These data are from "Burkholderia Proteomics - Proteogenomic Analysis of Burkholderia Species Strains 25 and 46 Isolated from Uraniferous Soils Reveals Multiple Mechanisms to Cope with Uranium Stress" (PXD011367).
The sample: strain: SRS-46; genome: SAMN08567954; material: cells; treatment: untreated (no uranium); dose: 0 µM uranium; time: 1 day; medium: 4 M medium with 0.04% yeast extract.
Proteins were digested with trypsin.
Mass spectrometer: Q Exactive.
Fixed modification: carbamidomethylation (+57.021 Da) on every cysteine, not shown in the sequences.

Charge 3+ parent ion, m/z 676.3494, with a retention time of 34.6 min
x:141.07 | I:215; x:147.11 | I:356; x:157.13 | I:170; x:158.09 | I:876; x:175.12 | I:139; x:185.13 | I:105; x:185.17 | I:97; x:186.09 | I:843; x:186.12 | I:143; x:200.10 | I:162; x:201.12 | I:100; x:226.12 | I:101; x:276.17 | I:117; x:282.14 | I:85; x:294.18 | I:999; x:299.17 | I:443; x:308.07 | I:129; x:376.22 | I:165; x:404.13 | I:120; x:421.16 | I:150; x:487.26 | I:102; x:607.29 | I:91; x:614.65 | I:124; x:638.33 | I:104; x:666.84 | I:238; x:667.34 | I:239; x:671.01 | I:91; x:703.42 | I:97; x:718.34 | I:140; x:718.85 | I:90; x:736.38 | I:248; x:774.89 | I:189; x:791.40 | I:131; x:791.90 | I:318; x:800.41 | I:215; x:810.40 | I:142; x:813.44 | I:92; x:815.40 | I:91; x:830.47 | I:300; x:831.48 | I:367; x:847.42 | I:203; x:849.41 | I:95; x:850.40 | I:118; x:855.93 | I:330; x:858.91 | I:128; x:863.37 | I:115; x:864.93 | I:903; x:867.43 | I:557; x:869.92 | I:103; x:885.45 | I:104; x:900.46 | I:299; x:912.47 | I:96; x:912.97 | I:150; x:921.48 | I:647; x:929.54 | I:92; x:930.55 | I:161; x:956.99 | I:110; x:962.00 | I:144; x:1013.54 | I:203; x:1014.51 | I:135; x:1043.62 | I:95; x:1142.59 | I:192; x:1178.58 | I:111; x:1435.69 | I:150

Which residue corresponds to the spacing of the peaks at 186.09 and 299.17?
The residue matching the gap of 113.08 is leucine or isoleucine (L/I), residue mass 113.08.

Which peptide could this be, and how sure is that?
NAIEQSNKEISTRFDFK [confident, 99%]

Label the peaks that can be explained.
y1 147.11
y2 294.18
y7 900.46
y8 1013.54
y9 1142.59
y13^2 800.41
y14^2 864.93
y15^2 921.48
y15^3 614.65
y16^2 956.99
y16^3 638.33
b2 186.09
b3 299.17
b8 885.45
b13^2 736.38
b15^2 867.43
y2-H2O 276.17
y13-H2O^2 791.40
y13-NH3^2 791.90
y14-H2O^2 855.93
y15-H2O^2 912.47
y15-NH3^2 912.97
b3-NH3 282.14
b15-NH3^2 858.91
a2 158.09
int(AI-CO) 157.13
int(AI) 185.13
int(IS) 201.12